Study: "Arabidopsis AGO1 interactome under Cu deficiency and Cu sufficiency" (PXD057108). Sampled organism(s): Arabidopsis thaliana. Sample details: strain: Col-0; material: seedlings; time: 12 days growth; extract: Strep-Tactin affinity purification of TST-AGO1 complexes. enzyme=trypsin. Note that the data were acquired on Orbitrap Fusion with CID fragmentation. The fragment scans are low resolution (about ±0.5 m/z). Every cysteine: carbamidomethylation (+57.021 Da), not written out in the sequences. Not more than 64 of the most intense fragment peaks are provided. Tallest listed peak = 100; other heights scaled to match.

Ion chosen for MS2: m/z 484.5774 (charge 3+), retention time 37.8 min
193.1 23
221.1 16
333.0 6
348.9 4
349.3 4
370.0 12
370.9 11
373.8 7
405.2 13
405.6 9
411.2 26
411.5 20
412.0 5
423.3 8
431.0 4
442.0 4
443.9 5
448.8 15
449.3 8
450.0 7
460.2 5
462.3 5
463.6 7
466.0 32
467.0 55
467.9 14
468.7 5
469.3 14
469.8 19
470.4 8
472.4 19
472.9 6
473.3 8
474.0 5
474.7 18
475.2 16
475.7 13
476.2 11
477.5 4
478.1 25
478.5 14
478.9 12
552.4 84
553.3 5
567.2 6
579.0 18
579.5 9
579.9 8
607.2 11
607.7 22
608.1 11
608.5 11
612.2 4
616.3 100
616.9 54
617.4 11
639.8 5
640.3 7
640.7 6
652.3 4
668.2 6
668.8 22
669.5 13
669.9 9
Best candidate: GYQEEVDNITKR, good, 95%
PTMs: none
Molecular formula: C61H98N18O23
Calculated mass: 1450.7052 Da
Precursor mass error: +3.5 ppm
Share of listed intensity explained: 32%
Bonds covered: 4 of 11
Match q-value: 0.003
Measured neutral mass: 1450.710 Da
Order not shown by the fragments: V6-R12
Peak annotations:
y10 2+: 616.3
y9 2+: 552.4
y11 3+: 466.0
a2: 193.1
b7 2+ or y10 3+: 411.5
b2: 221.1
b5: 607.2
y7 2+: 423.3
b3: 349.3